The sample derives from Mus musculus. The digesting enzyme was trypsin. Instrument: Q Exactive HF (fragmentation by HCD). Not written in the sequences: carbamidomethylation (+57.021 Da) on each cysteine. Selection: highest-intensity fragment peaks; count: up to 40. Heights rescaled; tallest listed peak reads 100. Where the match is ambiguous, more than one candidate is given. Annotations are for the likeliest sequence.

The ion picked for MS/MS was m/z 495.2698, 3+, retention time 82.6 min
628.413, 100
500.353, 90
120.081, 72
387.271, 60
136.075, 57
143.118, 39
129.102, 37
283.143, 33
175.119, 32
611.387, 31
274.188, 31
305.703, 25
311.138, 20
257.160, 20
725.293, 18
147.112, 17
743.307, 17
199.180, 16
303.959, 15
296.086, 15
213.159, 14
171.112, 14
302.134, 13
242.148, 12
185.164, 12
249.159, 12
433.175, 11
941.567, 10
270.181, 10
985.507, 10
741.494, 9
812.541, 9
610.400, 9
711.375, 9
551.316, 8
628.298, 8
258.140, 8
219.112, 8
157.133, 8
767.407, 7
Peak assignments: 120.081 is imm. F; 136.075 is imm. Y; 175.119 is y1; 185.164 is internal IV-CO; 213.159 is internal IV; 242.148 is internal IQ; 257.160 is y2-NH3; 274.188 is y2; 283.143 is a2; 302.134 is internal TEA; 311.138 is b2; 387.271 is y3; 433.175 is internal MTEA; 500.353 is y4; 611.387 is y5-NH3; 628.413 is y5; 725.293 is b6-H2O; 741.494 is y6; 743.307 is b6; 812.541 is y7; 941.567 is y8
Best candidate: FYMTEAIQLIVR (prob. 99%)
Modified residues: none; Chemical formula: C69H110N16O18S; Cleavages seen: 9 of 11; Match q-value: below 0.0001; Source protein: Phosphoglucomutase-1 (Pgm1, Q9D0F9); Residues: 65-76; Neutral mass: 1482.788 Da; Order not fixed by the main ion series: F1-Y2, M3-T4